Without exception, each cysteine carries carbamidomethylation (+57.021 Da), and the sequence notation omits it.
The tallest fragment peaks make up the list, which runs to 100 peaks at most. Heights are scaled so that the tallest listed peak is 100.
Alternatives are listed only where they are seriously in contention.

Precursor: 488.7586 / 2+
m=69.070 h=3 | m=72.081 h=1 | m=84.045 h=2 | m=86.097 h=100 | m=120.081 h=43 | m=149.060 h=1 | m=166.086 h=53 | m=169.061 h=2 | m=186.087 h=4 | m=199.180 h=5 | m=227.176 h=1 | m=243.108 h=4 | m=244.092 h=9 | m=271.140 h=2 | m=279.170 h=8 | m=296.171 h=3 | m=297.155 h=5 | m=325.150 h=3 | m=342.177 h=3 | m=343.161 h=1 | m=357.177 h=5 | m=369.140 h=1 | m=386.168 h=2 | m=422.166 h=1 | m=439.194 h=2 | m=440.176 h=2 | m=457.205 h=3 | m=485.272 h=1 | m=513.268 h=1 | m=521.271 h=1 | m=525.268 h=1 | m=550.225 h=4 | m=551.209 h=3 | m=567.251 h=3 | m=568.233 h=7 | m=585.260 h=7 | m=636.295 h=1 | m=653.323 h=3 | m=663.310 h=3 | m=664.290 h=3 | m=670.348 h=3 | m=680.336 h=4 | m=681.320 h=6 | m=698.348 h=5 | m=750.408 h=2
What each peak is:
| m/z | ion |
|---|---|
| 166.09 | y1 |
| 279.17 | y2 |
| 186.09 | b2 |
| 243.11 | b3 |
| 342.18 | b4 |
| 457.21 | b5 |
| 585.26 | b6 |
| 698.35 | b7 |
| 169.06 | b2-NH3 |
| 325.15 | b4-NH3 |
| 439.19 | b5-H2O |
| 440.18 | b5-NH3 |
| 567.25 | b6-H2O |
| 568.23 | b6-NH3 |
| 680.34 | b7-H2O |
| 681.32 | b7-NH3 |
| 670.35 | a7 |
| 199.18 | internal II-CO |
| 227.18 | internal II |
| 244.09 | internal DQ |
| 271.14 | internal NGV |
| 343.16 | internal VDQ |
| 357.18 | internal DQI |
| 386.17 | internal NGVD |
| 72.08 | immonium V |
| 84.05 | immonium Q-NH3 |
| 86.10 | immonium L/I |
| 120.08 | immonium F |
Potential peptides:
- ANGVDQIIF (99%)
Mods: none
Monoisotopic mass: 975.5025 Da
Bonds covered: 7 of 8
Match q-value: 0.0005
Observed mass: 975.503 Da
Cleavage: one end was not made by the enzyme

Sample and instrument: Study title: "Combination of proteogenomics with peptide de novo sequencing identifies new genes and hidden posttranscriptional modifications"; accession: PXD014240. The origin of the sample is Sordaria macrospora. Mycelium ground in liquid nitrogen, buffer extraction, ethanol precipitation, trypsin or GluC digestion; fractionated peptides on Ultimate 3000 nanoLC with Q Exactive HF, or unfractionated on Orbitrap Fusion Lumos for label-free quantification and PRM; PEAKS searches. Sample conditions: strain: R19027 (wild type); genotype: wild type; genome: PRJNA391581; material: mycelium; time: 7 days; medium: BMM liquid medium; method: trypsin digestion, pH 8. Protein cleavage by trypsin.